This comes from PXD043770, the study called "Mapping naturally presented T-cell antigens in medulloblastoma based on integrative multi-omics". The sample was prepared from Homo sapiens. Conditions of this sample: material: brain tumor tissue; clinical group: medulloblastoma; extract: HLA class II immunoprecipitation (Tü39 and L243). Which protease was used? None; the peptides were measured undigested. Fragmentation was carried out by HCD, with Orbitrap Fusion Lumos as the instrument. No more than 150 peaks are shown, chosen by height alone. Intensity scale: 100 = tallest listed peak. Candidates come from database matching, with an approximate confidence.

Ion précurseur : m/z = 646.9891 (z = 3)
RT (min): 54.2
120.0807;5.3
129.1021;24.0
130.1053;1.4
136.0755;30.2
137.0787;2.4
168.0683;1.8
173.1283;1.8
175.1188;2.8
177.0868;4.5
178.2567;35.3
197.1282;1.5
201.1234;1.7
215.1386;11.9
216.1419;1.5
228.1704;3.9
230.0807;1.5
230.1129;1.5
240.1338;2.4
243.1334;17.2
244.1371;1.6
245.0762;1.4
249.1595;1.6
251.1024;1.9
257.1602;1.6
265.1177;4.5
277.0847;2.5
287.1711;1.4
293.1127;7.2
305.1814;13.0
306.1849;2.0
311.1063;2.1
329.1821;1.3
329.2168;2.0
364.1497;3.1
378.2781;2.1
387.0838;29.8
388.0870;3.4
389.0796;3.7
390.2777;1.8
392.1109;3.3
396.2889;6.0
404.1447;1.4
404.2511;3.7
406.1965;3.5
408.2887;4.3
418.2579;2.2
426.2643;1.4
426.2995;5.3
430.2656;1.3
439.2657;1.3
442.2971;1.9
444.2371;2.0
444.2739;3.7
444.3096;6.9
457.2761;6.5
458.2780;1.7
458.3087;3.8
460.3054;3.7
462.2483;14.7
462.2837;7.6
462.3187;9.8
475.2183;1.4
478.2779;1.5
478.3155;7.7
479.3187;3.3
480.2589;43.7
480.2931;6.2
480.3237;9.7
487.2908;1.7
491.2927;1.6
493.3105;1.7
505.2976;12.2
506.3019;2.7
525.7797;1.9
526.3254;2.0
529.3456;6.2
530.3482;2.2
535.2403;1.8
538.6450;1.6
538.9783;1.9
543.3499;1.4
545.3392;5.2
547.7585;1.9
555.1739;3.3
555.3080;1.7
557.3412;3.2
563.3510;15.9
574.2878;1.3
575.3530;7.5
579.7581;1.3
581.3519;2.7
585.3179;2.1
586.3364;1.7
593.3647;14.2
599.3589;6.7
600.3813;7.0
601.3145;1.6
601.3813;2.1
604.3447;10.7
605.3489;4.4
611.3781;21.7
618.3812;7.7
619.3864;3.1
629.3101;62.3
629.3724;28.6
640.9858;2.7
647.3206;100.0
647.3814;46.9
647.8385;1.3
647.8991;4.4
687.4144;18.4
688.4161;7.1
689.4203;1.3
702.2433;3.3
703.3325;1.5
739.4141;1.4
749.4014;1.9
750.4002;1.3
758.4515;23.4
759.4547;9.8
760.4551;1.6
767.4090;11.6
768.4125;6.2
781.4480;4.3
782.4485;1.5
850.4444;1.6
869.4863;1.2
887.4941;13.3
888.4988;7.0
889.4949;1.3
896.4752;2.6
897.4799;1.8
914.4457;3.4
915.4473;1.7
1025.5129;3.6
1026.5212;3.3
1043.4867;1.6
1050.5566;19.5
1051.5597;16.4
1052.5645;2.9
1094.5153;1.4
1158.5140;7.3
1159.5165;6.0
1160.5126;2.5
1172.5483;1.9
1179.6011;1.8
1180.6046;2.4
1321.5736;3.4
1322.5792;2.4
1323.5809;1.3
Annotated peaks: 177.0868 [y2]; 305.1814 [y3]; 404.2511 [y4]; 505.2976 [y5]; 618.3812 [y6]; 781.4480 [y7]; 896.4752 [y8]; 1025.5129 [y9]; 1172.5483 [y10]; 257.1602 [b2]; 457.2761 [b4]; 604.3447 [b5]; 767.4090 [b6]; 914.4457 [b7]; 1043.4867 [b8]; 1158.5140 [b9]; 579.7581 [b9(2+)]; 1321.5736 [b10]; 287.1711 [y3-H2O]; 487.2908 [y5-H2O]; 240.1338 [b2-NH3]; 120.0807 [b2-H2O(2+)]; 439.2657 [b4-H2O]; 586.3364 [b5-H2O]; 749.4014 [b6-H2O]; 850.4444 [b7-CH4SO]; 1094.5153 [b9-CH4SO]; 739.4141 [a6]; 640.9858 [p-H2O(3+)]; 329.1821 [int(QTV)]; 329.2168 [int(TVK)]; 392.1109 [int(M[Oxidation]ED)]; 430.2656 [int(TVKT)]; 555.1739 [int(YM[Oxidation]ED)]; 136.0755 [immonium Y]; 137.0787 [immonium Y+i]; 306.1849 [y3+i]; 458.2780 [b4+i]; 506.3019 [y5+i]; 605.3489 [b5+i]; 619.3864 [y6+i]; 750.4002 [b6-H2O+i]; 768.4125 [b6+i]; 782.4485 [y7+i]; 897.4799 [y8+i]; 915.4473 [b7+i]; 1026.5212 [y9+i]; 1159.5165 [b9+i]; 1160.5126 [b9+2i]; 1322.5792 [b10+i]; 1323.5809 [b10+2i]
Proposed sequence: KQTVFYM[Oxidation]EDYLTVKTG
Probability correct: 99%
Theoretical neutral mass: 1937.9445 Da
Share of listed intensity explained: 20%
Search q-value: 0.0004
Residues whose order the peaks leave open: K1-Q2, T3-V4, T15-G16